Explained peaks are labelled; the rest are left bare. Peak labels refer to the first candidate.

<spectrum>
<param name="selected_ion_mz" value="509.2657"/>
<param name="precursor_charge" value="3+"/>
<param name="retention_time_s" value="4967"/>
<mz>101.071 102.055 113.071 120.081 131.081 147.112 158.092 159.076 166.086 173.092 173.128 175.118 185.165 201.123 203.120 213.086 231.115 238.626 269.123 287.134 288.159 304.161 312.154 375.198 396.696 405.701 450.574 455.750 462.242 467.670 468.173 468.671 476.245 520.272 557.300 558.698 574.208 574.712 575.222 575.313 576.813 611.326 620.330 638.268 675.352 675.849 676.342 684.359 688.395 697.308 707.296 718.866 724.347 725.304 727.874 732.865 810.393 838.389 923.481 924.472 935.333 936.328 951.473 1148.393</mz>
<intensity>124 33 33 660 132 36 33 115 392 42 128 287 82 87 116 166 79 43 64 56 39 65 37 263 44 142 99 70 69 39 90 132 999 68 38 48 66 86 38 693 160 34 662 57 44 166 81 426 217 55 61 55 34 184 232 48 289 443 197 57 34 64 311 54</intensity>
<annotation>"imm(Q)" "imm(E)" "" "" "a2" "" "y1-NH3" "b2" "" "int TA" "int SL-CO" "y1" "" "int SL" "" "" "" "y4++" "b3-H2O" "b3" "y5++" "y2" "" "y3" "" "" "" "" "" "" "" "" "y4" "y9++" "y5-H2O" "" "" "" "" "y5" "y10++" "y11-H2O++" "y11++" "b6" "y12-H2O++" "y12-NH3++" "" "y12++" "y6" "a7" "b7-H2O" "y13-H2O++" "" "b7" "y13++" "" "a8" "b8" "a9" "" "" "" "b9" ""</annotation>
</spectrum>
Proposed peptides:
  ASQSLESLLVTAER and a sodium ion in place of a proton (+21.982 Da), position not fixed by the fragments (0.90)
Observed mass: 1524.775 Da

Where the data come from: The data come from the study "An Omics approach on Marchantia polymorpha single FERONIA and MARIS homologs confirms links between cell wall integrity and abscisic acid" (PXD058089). The sample material stems from Marchantia polymorpha. Recorded for this sample: run type: fraction series; material: thallus with rhizoids; pooled conditions: Tak-1, Tak-2, Mpfer-1, Mpmri-1; extract: strong cation exchange fractionation; fraction: SCX fraction 7. The peptides result from digestion with trypsin. Fragment spectra were generated by HCD and measured on Q Exactive Plus.